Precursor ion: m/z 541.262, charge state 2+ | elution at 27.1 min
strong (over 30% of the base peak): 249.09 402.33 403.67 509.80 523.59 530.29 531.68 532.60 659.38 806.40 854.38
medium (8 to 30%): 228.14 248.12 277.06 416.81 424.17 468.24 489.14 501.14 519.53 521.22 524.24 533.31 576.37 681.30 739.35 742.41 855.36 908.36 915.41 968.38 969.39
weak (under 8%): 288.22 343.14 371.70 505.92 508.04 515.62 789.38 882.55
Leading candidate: INDYNDVTK, 99%
PTMs: none | Elemental formula: C46H72N12O18 | Bond coverage: 5 of 8 | Precursor neutral mass: 1080.509 Da | Stretches of unproven order: N5-V7, T8-K9
Annotation: 854.38 y7, 532.60 prec-H2O(2+), 855.36 y7+i, 968.38 y8, 739.35 y6, 576.37 y5, 228.14 b2, 969.39 y8+i, 489.14 b4-NH3, 248.12 y2, 343.14 b3

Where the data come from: The sample material stems from Clostridioides difficile 050-P50-2011. The study examines how Clostridioides difficile adapts to iron limitation and what role the ferric uptake regulator Fur plays, using transcriptomics, proteomics and metabolomics. Wild type and a fur mutant were grown in minimal medium with low (0.2 µM) or high (15 µM) iron and harvested in exponential phase. Sample details: material: cells (cytoplasmic proteome); genotype: wild type; treatment: high iron; dose: 15 µM iron; time: exponential growth phase; medium: Clostridium difficile minimal medium (CDMM). Protease: trypsin. Mass spectrometer: LTQ Orbitrap Elite. Fragmentation method: CID. Fragment m/z values are accurate only to about 0.5.